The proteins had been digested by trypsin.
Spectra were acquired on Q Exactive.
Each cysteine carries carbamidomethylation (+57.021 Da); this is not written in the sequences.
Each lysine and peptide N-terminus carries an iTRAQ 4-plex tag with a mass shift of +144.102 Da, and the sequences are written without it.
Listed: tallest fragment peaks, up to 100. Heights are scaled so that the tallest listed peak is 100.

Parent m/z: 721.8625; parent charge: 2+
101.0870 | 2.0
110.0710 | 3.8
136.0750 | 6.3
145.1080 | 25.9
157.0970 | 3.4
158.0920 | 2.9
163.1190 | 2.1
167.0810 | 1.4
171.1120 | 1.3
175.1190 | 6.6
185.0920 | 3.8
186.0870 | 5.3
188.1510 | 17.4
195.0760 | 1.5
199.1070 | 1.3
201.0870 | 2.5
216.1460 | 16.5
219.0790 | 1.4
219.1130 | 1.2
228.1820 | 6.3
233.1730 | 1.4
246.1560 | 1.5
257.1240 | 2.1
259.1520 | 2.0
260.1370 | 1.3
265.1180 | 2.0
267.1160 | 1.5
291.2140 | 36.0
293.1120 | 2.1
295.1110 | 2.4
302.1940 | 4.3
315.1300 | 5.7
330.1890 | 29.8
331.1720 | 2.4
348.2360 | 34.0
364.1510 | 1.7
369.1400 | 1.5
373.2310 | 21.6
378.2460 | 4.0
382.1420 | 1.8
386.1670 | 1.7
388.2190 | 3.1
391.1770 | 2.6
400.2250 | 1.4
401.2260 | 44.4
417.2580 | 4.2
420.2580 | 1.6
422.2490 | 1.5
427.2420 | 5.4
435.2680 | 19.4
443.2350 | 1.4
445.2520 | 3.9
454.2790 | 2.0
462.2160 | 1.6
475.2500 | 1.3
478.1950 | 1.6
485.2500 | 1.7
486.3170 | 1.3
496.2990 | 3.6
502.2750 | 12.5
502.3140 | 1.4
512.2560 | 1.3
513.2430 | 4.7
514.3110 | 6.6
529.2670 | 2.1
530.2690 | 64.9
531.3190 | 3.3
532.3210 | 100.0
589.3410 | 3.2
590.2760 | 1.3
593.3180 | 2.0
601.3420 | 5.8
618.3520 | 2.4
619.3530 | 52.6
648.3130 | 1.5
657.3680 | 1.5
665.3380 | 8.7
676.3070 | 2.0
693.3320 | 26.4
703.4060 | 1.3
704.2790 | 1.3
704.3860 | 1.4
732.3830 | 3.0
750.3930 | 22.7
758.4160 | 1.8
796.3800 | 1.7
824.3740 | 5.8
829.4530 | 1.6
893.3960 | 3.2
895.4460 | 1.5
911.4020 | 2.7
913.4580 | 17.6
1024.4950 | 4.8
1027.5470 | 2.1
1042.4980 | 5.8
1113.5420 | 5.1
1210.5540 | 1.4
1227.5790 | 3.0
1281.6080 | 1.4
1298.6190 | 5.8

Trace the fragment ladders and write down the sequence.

The neutral mass of the precursor (m/z 721.8625, 2+) is 1441.710 Da.

y ions: C-terminus first, starting mass water plus a proton (19.018):
y1 291.2140: +272.1962 = K(+144.10)
y2 348.2360: +57.0220 = G
y3 435.2680: +87.0320 = S
y4 532.3210: +97.0530 = P
y5 619.3530: +87.0320 = S
y6 750.3930: +131.0400 = M
y7 913.4580: +163.0650 = Y
y8 1042.4980: +129.0400 = E
y9 1113.5420: +71.0440 = A
y10 1227.5790: +114.0370 = N
MH+ - last y ion: 215.14 = A with the terminal +144.10

Beginning at a proton (1.007), read the b ions from the N-terminus:
b1 216.1460: +215.1387 = A with the terminal +144.10
b2 330.1890: +114.0430 = N
b3 401.2260: +71.0370 = A
b4 530.2690: +129.0430 = E
b5 693.3320: +163.0630 = Y
b6 824.3740: +131.0420 = M
b7 911.4020: +87.0280 = S

ANAEYMSPSGK, calculated mass 1441.711 Da, is the peptide that was matched.

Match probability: 99%
Peak identities: immonium Y at 136.0750, whole tag at 145.1080, internal-SP-CO at 157.0970, internal-NA-CO at 158.0920, internal-SP-H2O at 167.0810, internal-SP at 185.0920, internal-NA at 186.0870, a1 at 188.1510, internal-AE at 201.0870, b1 at 216.1460, internal-MS at 219.0790, internal-EY-CO at 265.1180, internal-YM-CO at 267.1160, y1 at 291.2140, internal-EY at 293.1120, internal-YM at 295.1110, a2 at 302.1940, internal-NAE at 315.1300, b2 at 330.1890, y2 at 348.2360, internal-AEY at 364.1510, a3 at 373.2310, internal-YMS at 382.1420, b3 at 401.2260, y3-H2O at 417.2580, y3 at 435.2680, internal-NAEY at 478.1950, a4 at 502.2750, b4-H2O at 512.2560, b4-NH3 at 513.2430, y4-H2O at 514.3110, b4 at 530.2690, y4 at 532.3210, y5-H2O at 601.3420, y5 at 619.3530, a5 at 665.3380, b5-NH3 at 676.3070, b5 at 693.3320, y6-H2O at 732.3830, y6 at 750.3930, a6 at 796.3800, b6 at 824.3740, b7-H2O at 893.3960, y7-H2O at 895.4460, b7 at 911.4020, y7 at 913.4580, y8-H2O at 1024.4950, y8 at 1042.4980, y9 at 1113.5420, y10-NH3 at 1210.5540, y10 at 1227.5790